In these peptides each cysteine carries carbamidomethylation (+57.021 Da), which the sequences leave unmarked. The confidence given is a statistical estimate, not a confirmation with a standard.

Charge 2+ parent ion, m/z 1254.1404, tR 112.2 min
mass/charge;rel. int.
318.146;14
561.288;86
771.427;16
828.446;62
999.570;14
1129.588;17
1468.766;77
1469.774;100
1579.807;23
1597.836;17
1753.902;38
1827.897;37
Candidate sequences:
  MVSFAFAGVEPEIMGIGPIPSTEK - more likely than not, 80%
  MVSFAFAGVQPEIMGIGPIPSTEK at M+1 - less likely, 10%
Neutral mass: 2506.266 Da
Peak annotations for the first candidate: y5 = 561.288, y7 = 771.427, y8 = 828.446, y11 = 1129.588, y14 = 1468.766, y15 = 1597.836, y17 = 1753.902, b3 = 318.146, y15-H2O = 1579.807, y14 M+1 = 1469.774

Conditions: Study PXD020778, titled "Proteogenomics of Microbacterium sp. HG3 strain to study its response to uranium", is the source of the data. Species sampled: Microbacterium sp. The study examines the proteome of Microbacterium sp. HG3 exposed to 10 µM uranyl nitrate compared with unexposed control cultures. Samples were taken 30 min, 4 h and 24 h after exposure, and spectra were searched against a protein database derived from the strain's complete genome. Recorded for this sample: strain: HG3. The protease here was trypsin. Spectrometer: Q Exactive HF.